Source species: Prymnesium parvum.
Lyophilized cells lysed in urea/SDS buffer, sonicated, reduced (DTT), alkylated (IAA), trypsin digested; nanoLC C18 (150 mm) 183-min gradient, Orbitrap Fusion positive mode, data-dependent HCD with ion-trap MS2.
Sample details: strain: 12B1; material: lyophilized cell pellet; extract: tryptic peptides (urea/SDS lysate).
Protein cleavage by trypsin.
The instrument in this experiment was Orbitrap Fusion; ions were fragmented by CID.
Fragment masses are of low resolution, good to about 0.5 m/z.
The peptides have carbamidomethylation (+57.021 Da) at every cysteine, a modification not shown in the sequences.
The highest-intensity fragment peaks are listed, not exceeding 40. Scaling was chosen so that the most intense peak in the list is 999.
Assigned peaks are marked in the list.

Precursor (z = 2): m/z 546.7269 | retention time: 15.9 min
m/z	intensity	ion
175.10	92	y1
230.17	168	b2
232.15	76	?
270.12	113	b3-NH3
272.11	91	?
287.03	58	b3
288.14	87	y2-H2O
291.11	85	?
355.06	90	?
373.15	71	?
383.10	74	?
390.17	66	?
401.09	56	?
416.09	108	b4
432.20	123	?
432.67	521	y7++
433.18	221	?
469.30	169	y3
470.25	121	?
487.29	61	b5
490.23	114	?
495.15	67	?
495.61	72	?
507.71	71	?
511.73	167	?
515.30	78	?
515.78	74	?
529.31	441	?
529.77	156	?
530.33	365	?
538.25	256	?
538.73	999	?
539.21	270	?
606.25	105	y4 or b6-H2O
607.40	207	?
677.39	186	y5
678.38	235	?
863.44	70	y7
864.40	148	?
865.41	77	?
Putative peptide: NDGEAHYMR
Assignment confidence: 99%
Close rivals: n/a
Modifications: none | Calculated monoisotopic mass: 1091.4454 Da | Share of listed intensity explained: 26% | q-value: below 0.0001 | Protein match: Uncharacterized protein (AB1Y20_023070, A0AB34JC28) | Residues: 152-160 | Species: Prymnesium parvum | Precursor neutral mass: 1091.439 Da | Residues whose order the peaks leave open: N1-D2, Y7-M8